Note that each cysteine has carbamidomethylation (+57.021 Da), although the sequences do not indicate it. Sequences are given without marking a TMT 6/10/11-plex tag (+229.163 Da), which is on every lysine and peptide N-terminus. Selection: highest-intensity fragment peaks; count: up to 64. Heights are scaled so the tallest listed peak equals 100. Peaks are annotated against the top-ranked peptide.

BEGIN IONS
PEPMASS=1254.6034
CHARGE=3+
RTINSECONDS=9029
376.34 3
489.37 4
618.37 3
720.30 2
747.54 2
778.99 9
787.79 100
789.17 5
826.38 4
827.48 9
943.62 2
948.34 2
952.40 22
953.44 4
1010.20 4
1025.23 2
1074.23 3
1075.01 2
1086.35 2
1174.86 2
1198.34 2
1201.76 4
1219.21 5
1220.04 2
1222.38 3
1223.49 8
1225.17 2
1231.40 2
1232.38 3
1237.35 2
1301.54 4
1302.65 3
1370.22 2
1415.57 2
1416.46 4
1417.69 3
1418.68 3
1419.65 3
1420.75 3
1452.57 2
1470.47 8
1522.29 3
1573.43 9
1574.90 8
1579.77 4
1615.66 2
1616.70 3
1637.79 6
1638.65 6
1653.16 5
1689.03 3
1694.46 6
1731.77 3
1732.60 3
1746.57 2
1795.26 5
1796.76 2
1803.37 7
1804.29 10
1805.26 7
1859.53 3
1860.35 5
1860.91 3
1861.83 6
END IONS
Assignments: [(376.34, "y1"), (489.37, "y2"), (618.37, "y3"), (747.54, "y4"), (787.79, "y11++"), (1689.03, "y12"), (952.40, "y14++"), (1074.23, "y16++"), (1231.40, "y19++"), (720.30, "b5"), (1301.54, "b9"), (1415.57, "b10"), (1615.66, "b12"), (1302.65, "b9 isotope"), (1616.70, "b12 isotope")]
Potential peptides:
#1 ASAFNSW(diox)FENAEEDLTDPVRCNSLEEIK	tentative, 40%

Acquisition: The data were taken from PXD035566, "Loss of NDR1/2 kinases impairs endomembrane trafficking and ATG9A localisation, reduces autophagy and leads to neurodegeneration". The material is from Mus musculus. The study asks how loss of the kinases NDR1 and NDR2 in neurons affects brain proteostasis, endocytosis and autophagy. Hippocampi from five neuron-specific Ndr1/2 double knockout mice and five control littermates at postnatal day 20 were TMT 10-plex labelled and analysed for total proteome and phosphoproteome. Only two runs are deposited: one high-pH fraction of the total proteome acquired with two fragmentation methods. The sample: strain: C57BL/6J background; material: hippocampus; time: postnatal day 20; extract: total proteome (phospho-enrichment flow-through), high-pH reversed-phase fraction; tmt mix: 5 control and 5 Ndr1/2 double knockout hippocampi; fraction: high-pH fraction 4. Proteins were proteolysed with trypsin. Fragmentation by CID; spectra measured on Orbitrap Eclipse. The fragment scans are low resolution (about ±0.5 m/z).